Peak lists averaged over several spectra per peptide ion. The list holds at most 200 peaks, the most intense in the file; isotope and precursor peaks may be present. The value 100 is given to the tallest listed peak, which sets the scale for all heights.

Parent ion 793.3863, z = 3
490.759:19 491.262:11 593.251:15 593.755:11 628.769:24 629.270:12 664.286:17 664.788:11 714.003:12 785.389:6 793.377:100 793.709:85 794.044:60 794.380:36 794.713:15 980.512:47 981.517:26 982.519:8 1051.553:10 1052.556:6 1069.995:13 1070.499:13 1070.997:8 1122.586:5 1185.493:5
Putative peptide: PAAPSSSSGSGGGGAGAAAPVTVNHASR
Chance of being right: 0.60
Alternatives: n/a
Identified fragments: 793.377 (precursor^3+) | 793.709 (precursor^3+ M+1) | 794.044 (precursor^3+ M+2) | 980.512 (y9) | 794.380 (precursor^3+ M+3) | 981.517 (y9 M+1) | 490.759 (y9^2+) | 1070.499 (y25^2+ M+1) | 1069.995 (y25^2+) | 491.262 (y9^2+ M+1) | 1051.553 (y10) | 1070.997 (y25^2+ M+2) | 982.519 (y9 M+2) | 1052.556 (y10 M+1) | 1122.586 (y11) | 1185.493 (b16)

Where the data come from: The sample was prepared from Zea mays. Fragmentation | CID.